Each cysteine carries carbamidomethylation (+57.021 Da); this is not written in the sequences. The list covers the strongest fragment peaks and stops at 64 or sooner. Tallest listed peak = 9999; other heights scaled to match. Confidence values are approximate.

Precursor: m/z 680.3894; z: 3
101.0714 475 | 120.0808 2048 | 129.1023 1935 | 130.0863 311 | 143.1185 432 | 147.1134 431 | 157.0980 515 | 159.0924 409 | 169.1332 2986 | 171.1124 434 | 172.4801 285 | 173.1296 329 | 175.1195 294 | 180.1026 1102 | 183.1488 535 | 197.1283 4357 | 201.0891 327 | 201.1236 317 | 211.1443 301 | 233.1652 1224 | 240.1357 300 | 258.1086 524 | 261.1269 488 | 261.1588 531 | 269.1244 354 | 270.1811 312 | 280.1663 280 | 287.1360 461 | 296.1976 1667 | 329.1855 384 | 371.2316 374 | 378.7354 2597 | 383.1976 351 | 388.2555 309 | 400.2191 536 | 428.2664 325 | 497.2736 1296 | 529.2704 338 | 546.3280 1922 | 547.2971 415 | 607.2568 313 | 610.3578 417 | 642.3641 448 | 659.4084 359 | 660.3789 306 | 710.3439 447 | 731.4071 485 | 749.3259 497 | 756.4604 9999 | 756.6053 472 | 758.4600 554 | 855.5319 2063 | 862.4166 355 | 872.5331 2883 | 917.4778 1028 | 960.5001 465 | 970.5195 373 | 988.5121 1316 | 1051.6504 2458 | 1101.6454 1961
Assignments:
y7	756.4604
int. PV	197.1283
int. PV-28	169.1332
y7^2	378.7354
y10	1051.6504
y8	855.5319
Imm-F	120.0808
y1-18	129.1023
y5	546.3280
int. PVV	296.1976
b10	988.5121
int. PISAQ	497.2736
a2	233.1652
b9	917.4778
int. IQGT	400.2191
int. PI-28	183.1488
b2	261.1588
int. AEG	258.1086
b7	731.4071
Imm-Q	101.0714
int. QGT	287.1360
b6-18	642.3641
y1	147.1134
int. PISAQL	610.3578
b5	547.2971
y3-17	371.2316
y6	659.4084
int. QGT-18	269.1244
b5-18	529.2704
int. IS-28	173.1296
int. AE	201.0891
y8^2	428.2664
int. IS	201.1236
y1-17	130.0863
y3	388.2555
b6	660.3789
int. PI	211.1443
Top hit: FIQGTIAEGAPVVPISAQLK, probability 99%
Monoisotopic mass: 2038.1463 Da
Error: +0.0 ppm
Explained intensity: 77%
Bond coverage: 12 of 19
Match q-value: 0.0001
Precursor neutral mass: 2038.146 Da

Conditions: The enzyme used for digestion was trypsin. The spectra were recorded on Q Exactive.